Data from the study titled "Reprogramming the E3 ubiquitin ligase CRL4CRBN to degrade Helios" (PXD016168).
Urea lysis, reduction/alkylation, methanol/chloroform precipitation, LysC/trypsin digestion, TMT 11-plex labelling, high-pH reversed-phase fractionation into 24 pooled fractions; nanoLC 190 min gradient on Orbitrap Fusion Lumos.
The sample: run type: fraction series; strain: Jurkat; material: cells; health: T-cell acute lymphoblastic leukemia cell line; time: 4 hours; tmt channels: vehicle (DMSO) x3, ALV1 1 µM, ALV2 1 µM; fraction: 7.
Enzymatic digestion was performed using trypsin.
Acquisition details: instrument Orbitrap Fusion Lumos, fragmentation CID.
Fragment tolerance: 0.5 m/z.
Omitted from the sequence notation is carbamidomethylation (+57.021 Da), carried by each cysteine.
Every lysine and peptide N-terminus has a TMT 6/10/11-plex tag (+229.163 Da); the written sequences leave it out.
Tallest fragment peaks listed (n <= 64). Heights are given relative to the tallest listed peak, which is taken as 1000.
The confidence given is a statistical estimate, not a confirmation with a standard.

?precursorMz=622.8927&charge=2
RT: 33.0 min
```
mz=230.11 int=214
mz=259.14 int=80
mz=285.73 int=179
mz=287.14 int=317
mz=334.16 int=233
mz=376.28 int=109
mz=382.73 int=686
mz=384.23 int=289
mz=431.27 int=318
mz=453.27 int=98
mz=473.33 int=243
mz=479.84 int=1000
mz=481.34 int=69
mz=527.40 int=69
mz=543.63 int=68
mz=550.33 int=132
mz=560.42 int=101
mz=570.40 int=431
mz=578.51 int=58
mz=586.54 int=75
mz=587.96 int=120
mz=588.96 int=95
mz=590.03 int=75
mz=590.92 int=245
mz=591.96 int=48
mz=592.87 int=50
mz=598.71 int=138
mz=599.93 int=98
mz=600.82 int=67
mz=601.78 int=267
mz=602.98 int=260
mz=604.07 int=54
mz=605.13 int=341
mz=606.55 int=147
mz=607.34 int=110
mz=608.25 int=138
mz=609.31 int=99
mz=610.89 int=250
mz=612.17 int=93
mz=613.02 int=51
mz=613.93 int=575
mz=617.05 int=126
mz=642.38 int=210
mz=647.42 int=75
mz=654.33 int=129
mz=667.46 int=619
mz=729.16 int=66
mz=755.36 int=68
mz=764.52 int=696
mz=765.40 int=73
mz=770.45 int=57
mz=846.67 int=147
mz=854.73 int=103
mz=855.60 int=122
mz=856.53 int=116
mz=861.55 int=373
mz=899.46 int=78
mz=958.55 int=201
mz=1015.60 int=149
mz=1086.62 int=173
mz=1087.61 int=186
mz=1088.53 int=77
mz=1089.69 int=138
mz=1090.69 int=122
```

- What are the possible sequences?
  1) GPPPPPPK - near certain

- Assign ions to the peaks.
  479.84 [y7²⁺], 764.52 [y5], 382.73 [y5²⁺], 667.46 [y4], 613.93 [p-H2O²⁺], 570.40 [y3], 861.55 [y6], 431.27 [y6²⁺], 287.14 [b1], 384.23 [b2], 473.33 [y2], 334.16 [y4²⁺], 958.55 [y7], 550.33 [a4], 376.28 [y1], 560.42 [b4-H2O], 453.27 [a3], 259.14 [a1], 647.42 [a5], 765.40 [y5 iso1], 481.34 [b3], 578.51 [b4]

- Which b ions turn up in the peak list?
  b1, b2, b3 and b4.

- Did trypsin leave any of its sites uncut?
  Zero missed sites.